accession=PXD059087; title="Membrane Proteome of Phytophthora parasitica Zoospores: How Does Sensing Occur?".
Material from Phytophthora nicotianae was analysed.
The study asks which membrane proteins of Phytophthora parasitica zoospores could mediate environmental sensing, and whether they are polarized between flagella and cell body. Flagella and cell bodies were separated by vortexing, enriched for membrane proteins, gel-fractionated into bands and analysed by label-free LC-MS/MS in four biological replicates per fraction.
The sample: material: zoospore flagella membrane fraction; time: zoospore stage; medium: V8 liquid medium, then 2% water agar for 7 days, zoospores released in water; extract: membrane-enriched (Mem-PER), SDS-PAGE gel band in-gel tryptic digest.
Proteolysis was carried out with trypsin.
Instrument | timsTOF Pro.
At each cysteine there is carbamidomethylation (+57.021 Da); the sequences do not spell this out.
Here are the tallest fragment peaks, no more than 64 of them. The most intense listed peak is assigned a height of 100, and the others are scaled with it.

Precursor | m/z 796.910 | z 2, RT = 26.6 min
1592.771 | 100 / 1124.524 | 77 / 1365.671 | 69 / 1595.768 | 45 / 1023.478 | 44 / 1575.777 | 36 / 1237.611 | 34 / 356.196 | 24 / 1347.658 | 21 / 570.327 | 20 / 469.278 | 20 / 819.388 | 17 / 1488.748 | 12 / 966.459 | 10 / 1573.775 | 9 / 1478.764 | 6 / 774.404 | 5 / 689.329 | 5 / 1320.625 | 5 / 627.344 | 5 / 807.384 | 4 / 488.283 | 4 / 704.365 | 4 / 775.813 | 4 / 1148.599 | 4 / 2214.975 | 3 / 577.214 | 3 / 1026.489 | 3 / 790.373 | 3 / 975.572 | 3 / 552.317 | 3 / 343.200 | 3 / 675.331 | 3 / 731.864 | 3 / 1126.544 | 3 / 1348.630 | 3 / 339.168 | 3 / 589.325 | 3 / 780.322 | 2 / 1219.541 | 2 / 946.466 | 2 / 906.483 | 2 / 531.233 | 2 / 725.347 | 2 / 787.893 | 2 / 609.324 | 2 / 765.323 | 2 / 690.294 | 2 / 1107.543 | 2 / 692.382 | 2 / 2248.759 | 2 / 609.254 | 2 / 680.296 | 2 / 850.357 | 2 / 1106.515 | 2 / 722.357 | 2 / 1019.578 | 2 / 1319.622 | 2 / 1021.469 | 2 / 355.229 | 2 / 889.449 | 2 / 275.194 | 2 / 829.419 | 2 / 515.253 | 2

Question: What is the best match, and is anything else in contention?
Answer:
1. NIQITGFDDTNVQK, probability 0.90

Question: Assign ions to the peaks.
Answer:
y10: 1124.524
y12: 1365.671
y9: 1023.478
y11: 1237.611
b3: 356.196
y12-18: 1347.658
b5: 570.327
b4: 469.278
y7: 819.388
y8: 966.459
y13: 1478.764
b7: 774.404
b6: 627.344
y4: 488.283
y6: 704.365
b5-18: 552.317
QIT internal: 343.200
y12-17: 1348.630
b3-17: 339.168
y5: 589.325
b11: 1219.541
prec-18(2+): 787.893
b6-18: 609.324
y10-18: 1106.515
b8: 889.449

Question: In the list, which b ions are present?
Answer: b3, b4, b5, b6, b7, b8 and b11.

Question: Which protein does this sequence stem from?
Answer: Ankyrin repeat-containing protein kinase A (AM587_10002879, A0A0W8D557), residues 134 to 147; number of other genes with the same peptide: 1.